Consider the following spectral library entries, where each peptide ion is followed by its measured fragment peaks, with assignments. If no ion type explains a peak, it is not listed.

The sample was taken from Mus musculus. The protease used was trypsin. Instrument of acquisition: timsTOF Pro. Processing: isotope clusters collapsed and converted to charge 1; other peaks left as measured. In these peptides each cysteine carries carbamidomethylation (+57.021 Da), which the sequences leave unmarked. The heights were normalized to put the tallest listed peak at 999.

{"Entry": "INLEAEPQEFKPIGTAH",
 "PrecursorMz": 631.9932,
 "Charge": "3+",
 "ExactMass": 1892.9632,
 "ms2": [[228.132, 45, "b2"], [440.250, 48, "internal PIGTA"], [595.311, 306, "y6"], [630.322, 116, "internal PQEFK"], [723.404, 102, "y7"], [834.435, 122, "b15^2"], [870.483, 61, "y8"], [1109.561, 84, "y10-H2O"], [1224.638, 999, "y11"], [1336.663, 140, "y12-NH3"], [1424.728, 252, "y13"], [1553.755, 258, "y14"], [1780.868, 87, "y16"]]}
Confidence in the match: 0.99